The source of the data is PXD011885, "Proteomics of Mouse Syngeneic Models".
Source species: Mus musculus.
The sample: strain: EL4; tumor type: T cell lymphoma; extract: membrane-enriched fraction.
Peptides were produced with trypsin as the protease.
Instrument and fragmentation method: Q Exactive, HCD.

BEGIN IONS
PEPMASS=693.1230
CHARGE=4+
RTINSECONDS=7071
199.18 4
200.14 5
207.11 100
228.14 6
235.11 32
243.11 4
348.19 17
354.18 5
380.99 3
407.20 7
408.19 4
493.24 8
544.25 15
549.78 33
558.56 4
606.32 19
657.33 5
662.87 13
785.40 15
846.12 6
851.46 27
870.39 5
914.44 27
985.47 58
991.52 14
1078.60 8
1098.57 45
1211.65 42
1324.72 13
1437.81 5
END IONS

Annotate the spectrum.
407.20: y3 +MEK
544.25: y4 +H
657.33: y5 +L
785.40: y6 +Q
914.44: y7 +E
985.47: y8 +A
493.24: y8^2
1098.57: y9 +I
549.78: y9^2
1211.65: y10 +L
606.32: y10^2
1324.72: y11 +L
662.87: y11^2
1437.81: y12 +I
235.11: b2 +SF
348.19: b3 +L
207.11: a2
243.11: int(NQ)

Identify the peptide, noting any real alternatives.
SFLANQKPTSEEILLIAEQLHMEK (0.99)

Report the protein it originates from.
POU domain, class 2, transcription factor 2 (Pou2f2, Q00196), residues 299 to 322.